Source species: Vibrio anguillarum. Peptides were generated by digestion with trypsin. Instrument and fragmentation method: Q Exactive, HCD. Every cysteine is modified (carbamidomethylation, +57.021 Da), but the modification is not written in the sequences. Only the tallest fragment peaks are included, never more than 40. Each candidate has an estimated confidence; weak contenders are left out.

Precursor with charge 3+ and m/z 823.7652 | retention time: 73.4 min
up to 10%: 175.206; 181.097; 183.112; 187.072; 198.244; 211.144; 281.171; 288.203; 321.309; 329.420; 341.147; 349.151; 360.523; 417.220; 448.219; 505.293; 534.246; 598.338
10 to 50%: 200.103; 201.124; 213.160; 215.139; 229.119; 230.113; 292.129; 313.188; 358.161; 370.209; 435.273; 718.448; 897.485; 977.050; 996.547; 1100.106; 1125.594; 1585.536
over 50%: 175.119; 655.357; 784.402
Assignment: YQGVVGLEGDNLVEVLEGYFIR, near certain
Precursor mass error: +6.1 ppm
Share of listed intensity explained: 68%
Backbone bonds with an ion: 12 of 21
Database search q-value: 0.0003
Order taken from the database: Y1-Q2, V5-V13
Assigned peaks: 175.119 -> y1 +R; 288.203 -> y2 +I; 435.273 -> y3 +F; 598.338 -> y4 +Y; 655.357 -> y5 +G; 784.402 -> y6 +E; 897.485 -> y7 +L; 996.547 -> y8 +V; 1125.594 -> y9 +E; 292.129 -> b2 +YQ; 349.151 -> b3 +G; 448.219 -> b4 +V; 187.072 -> internal EG; 201.124 -> internal VE-CO; 213.160 -> internal LV; 229.119 -> internal VE; 313.188 -> internal GVVG